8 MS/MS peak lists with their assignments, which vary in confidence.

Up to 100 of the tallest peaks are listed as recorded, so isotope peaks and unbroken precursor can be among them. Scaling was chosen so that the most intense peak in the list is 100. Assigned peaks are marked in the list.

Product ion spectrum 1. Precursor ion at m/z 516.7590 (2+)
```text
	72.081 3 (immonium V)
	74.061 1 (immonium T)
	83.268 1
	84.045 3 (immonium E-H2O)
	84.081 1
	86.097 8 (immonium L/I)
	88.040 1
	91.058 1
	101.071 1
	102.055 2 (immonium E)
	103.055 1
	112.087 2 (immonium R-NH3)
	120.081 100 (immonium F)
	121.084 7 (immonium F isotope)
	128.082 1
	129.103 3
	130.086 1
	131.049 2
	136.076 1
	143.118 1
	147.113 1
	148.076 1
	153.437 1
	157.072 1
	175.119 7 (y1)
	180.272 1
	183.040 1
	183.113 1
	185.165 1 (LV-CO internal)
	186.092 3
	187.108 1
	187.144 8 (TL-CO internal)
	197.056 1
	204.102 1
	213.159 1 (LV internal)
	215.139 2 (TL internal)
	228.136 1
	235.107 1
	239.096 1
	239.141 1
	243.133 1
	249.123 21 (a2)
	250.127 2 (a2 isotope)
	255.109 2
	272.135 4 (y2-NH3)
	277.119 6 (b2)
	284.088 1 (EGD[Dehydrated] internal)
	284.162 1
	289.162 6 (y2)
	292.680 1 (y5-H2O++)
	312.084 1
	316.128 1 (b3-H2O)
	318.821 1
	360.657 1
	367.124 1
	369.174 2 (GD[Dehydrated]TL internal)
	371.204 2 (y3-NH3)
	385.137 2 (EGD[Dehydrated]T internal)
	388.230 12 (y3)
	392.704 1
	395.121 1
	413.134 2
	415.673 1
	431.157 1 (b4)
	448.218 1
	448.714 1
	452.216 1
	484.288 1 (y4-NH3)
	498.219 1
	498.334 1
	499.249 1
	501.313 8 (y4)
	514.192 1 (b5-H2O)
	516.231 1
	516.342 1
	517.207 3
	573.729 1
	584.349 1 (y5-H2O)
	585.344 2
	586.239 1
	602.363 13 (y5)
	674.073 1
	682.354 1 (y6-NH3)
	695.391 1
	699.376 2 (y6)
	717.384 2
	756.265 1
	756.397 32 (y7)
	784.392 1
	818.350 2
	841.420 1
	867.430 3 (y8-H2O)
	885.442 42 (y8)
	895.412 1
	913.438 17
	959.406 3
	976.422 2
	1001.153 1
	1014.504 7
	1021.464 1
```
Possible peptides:
1. FEGD[Dehydrated]TLVNR [fairly high, 85%]
Order not shown by the fragments: none

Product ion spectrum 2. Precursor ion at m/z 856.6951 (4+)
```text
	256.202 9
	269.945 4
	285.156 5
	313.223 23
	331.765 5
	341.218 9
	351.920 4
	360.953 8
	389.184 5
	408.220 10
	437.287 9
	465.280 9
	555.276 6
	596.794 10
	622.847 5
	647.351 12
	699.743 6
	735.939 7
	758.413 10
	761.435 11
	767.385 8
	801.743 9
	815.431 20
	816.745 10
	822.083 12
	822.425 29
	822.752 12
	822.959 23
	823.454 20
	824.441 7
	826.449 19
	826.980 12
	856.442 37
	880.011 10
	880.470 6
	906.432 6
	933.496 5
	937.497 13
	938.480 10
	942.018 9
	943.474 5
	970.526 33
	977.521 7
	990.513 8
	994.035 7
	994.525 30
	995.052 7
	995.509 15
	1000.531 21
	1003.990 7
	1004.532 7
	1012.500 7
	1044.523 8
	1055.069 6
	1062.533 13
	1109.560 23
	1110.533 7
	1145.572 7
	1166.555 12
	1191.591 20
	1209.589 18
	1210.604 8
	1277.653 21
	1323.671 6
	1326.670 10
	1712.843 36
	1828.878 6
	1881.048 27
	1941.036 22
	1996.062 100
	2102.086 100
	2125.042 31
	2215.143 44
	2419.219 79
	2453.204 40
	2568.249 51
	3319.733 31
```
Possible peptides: not identified

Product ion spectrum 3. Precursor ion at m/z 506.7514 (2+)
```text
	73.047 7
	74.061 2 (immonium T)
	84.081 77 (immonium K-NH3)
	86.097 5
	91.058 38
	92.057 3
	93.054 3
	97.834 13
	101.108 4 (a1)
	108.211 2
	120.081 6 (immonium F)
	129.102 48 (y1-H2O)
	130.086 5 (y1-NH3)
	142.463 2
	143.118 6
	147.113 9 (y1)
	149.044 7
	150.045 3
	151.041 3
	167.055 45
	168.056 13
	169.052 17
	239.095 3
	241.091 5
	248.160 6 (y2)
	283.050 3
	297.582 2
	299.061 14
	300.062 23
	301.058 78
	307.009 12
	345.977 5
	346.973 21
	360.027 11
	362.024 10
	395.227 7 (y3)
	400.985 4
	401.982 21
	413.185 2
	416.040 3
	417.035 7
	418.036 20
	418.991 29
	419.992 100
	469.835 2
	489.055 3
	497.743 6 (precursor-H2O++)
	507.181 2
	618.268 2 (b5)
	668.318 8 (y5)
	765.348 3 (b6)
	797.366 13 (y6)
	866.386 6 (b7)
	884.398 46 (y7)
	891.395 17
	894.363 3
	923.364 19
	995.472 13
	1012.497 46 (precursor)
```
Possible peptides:
1. KSETD[Carbamidomethyl]FTK [very low, 35%]

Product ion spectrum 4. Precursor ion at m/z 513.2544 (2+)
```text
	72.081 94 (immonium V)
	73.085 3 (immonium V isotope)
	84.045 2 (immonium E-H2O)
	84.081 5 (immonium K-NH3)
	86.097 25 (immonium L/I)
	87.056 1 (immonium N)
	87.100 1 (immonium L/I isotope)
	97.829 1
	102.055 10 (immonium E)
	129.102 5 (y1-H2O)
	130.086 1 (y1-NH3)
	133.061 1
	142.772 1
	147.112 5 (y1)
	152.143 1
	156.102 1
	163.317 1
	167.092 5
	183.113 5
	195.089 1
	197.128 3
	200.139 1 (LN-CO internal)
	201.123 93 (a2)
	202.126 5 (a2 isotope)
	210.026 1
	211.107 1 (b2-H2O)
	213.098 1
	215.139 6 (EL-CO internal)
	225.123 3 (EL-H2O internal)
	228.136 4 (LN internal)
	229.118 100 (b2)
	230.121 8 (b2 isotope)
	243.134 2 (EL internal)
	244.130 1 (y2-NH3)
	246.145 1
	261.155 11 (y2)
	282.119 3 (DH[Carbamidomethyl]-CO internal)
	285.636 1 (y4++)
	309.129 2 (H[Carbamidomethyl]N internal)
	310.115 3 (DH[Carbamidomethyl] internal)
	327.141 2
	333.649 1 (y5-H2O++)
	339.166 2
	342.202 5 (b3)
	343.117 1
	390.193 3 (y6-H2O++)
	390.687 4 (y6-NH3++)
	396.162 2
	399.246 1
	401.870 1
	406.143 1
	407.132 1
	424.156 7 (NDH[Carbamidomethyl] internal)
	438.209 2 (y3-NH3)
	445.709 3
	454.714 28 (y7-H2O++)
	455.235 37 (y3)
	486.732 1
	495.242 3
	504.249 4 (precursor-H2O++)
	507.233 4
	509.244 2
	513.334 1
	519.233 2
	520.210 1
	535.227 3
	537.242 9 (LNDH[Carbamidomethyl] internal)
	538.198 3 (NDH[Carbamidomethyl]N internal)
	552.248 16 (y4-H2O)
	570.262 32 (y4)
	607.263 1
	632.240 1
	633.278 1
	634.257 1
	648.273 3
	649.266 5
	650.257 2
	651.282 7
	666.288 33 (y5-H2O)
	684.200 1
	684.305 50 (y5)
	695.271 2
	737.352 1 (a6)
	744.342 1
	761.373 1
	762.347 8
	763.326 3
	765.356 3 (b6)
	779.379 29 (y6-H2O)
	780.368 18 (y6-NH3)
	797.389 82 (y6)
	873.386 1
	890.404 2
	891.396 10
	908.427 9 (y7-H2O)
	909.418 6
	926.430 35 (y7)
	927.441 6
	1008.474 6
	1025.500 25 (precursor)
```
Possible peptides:
1. VELNDH[Carbamidomethyl]NK [medium, 75%]

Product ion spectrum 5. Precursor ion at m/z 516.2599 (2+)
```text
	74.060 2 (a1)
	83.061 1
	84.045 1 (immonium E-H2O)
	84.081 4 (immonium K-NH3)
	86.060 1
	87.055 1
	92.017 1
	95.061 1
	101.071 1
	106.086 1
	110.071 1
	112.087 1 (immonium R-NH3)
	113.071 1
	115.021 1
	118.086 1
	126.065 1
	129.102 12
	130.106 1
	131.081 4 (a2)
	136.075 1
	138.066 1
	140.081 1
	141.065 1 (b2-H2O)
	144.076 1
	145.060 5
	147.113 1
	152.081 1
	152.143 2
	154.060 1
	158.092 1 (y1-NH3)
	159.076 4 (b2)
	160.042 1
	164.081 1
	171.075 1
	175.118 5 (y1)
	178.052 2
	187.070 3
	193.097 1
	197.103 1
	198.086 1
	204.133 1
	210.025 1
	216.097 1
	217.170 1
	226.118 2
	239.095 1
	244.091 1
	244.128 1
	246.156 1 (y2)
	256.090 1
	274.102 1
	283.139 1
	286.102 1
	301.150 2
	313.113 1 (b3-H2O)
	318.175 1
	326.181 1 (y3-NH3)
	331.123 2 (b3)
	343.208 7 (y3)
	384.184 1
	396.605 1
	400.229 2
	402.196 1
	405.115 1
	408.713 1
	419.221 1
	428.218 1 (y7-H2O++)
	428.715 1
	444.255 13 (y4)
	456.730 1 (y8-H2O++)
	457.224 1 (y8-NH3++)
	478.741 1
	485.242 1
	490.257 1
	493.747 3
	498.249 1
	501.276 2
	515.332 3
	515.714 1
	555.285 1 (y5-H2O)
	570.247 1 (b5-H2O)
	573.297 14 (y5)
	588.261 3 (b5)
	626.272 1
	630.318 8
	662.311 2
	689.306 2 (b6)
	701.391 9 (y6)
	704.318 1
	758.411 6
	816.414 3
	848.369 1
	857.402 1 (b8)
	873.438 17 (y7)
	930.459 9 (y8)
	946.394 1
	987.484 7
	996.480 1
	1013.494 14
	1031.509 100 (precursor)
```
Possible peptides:
1. TGD[Carbamidomethyl]KETPAR [low, 45%]
2. [Carbamidomethyl]-TGDKETPAR [very low, 25%]
The peaks do not settle the modification site.

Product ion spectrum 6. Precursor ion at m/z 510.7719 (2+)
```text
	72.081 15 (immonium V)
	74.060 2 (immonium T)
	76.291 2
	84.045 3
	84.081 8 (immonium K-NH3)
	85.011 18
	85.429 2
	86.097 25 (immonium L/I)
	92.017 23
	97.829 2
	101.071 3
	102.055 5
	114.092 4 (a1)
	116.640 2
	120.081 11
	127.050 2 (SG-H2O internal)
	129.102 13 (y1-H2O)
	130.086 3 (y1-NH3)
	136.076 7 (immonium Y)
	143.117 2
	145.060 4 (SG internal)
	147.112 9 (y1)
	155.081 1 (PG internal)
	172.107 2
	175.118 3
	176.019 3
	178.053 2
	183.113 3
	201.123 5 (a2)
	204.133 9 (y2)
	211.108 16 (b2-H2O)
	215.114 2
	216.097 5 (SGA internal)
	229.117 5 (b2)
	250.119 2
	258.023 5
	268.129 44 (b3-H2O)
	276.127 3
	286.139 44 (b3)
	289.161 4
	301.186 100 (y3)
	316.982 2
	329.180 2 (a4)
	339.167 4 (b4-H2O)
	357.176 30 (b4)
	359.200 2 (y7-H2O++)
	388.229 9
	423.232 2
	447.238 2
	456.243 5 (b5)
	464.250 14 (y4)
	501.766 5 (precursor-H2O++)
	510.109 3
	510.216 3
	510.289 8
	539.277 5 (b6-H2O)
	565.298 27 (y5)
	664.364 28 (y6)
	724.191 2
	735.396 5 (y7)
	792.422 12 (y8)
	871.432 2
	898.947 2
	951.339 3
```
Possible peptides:
1. [Formyl]-ISGAVTYPGK [fairly high, 85%]
Order not shown by the fragments: I1-S2

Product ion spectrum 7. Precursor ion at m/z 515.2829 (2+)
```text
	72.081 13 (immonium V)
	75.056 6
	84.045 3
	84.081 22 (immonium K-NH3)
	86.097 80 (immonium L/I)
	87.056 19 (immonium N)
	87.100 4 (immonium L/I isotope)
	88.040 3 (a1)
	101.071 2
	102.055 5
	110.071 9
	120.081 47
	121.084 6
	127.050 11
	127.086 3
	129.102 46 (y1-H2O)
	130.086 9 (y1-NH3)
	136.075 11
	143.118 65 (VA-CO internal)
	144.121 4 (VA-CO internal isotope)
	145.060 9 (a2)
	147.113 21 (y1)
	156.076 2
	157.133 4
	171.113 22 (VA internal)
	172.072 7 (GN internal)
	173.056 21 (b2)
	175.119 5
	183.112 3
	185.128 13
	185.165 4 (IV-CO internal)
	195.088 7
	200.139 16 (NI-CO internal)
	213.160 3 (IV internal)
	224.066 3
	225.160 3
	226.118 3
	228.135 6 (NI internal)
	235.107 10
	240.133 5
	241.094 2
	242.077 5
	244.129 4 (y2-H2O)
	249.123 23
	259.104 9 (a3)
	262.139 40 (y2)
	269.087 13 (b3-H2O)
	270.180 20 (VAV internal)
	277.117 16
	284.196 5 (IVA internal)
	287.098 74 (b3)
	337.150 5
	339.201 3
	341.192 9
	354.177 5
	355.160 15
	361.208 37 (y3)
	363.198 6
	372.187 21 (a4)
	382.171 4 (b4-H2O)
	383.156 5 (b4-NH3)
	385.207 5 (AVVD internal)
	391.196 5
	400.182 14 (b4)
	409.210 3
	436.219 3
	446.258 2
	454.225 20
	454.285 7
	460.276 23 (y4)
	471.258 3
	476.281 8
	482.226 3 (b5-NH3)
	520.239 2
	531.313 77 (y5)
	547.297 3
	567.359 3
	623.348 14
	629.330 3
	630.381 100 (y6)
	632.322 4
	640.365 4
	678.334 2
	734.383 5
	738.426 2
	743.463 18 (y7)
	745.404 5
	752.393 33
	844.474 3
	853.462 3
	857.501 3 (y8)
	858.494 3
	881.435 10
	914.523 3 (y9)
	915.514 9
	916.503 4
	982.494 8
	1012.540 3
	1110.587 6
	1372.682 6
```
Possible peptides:
1. N[Deamidated]GNIVAVVDK [low, 55%]
2. NGN[Deamidated]IVAVVDK [low, 40%]
The peaks do not settle the modification site.

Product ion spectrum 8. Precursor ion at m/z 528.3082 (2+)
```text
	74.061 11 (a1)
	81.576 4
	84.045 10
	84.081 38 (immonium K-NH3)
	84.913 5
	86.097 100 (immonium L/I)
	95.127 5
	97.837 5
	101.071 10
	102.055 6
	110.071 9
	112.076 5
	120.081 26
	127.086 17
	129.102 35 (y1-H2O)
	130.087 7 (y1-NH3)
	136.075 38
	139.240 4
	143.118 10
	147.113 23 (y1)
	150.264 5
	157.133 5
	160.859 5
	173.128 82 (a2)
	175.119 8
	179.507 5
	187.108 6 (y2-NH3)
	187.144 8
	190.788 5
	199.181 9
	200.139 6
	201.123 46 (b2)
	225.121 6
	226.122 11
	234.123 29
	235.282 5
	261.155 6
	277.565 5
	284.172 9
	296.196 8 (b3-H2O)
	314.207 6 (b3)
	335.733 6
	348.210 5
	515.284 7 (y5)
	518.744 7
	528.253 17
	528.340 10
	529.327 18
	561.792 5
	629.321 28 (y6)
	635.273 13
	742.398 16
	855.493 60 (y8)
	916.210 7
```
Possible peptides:
1. TVLINTID[Dehydrated]GK [low, 40%]
2. TVLINT[Dehydrated]IDGK [very low, 25%]
3. TVLINT[Dehydrated]LDGK [very low, 25%]

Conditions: The sample was taken from Flavobacterium johnsoniae. Digest: trypsin. Note that the instrument was Q Exactive Plus. Fragment m/z values are singly charged equivalents where a charge could be assigned, and as recorded otherwise.